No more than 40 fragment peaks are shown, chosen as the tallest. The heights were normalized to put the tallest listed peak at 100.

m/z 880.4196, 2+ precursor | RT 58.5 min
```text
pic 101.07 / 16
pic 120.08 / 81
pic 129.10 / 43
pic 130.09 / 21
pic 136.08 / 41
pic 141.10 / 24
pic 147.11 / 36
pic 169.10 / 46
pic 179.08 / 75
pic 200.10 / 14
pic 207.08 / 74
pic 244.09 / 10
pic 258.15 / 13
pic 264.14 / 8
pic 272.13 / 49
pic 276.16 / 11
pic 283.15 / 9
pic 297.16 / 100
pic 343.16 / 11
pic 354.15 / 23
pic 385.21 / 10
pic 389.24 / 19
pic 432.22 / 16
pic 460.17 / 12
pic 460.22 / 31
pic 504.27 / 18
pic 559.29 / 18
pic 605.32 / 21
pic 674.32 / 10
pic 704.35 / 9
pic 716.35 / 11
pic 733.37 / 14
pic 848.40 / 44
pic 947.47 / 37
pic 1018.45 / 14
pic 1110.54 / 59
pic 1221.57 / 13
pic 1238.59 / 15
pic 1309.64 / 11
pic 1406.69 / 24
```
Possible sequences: {"(carb)-YFPAQYVDQTDLEK": "almost certain, 99%"}
Modified residues: carbamylation on the N-terminus
Calculated mass: 1758.8101 Da
Bonds covered: 13 of 13
Organism: Homo sapiens
Precursor neutral mass: 1758.825 Da
Order taken from the database: none
Peak labels: 297.16: internal PAQ, 120.08: immonium F, 179.08: a1, 207.08: b1, 1110.54: y9, 169.10: internal PA, 848.40: y7, 129.10: y1-H2O, 136.08: immonium Y, 947.47: y8, 147.11: y1, 460.22: internal PAQY, 141.10: internal PA-CO, 1406.69: y12, 354.15: b2, 605.32: y5, 130.09: y1-NH3, 389.24: y3, 559.29: internal PAQYV, 504.27: y4, 101.07: immonium Q, 1238.59: y10, 733.37: y6, 200.10: internal AQ, 1221.57: y10-NH3, 258.15: y2-H2O, 460.17: internal DQTD, 1309.64: y11, 276.16: y2, 343.16: internal VDQ, 716.35: y6-NH3, 674.32: internal PAQYVD, 244.09: internal DQ

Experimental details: The sample was sourced from Homo sapiens. The sample: clinical group: histologically normal; time: adult; material: liver; extract: basic reversed-phase peptide fractionation; method: basic reversed-phase fractionation, LTQ Orbitrap Velos; fraction: 02. Frag. method: HCD.